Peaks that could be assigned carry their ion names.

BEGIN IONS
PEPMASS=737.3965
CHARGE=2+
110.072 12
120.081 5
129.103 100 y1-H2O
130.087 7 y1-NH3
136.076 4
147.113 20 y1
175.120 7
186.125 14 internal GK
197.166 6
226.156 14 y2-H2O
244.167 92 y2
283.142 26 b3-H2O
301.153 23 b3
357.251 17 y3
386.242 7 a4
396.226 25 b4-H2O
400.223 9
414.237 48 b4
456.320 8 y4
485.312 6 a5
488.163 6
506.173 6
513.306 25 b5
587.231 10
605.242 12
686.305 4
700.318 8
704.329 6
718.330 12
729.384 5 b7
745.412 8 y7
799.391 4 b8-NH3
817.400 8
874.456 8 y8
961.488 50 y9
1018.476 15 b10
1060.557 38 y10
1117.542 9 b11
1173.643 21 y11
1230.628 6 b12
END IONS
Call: DGKLVSESSDVLPK
ID confidence: 99%
Mods: none
Formula: C63H108N16O24
Calculated mass: 1472.7722 Da
Share of listed intensity explained: 84%
Cleavages seen: 9 of 13
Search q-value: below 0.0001
Source protein: Keratin, type II cytoskeletal 8 (KRT8, P05787)
Residues: 470-483
Precursor neutral mass: 1472.778 Da

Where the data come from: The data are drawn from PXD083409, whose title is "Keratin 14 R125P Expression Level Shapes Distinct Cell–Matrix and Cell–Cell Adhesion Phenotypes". Sample organism: Homo sapiens. Sample conditions: material: integrin adhesion complexes from keratinocytes; time: 72 h culture; extract: DTBP-crosslinked integrin adhesion complex isolation, in-gel trypsin digestion. Proteins were digested with trypsin. The instrument was Q Exactive HF.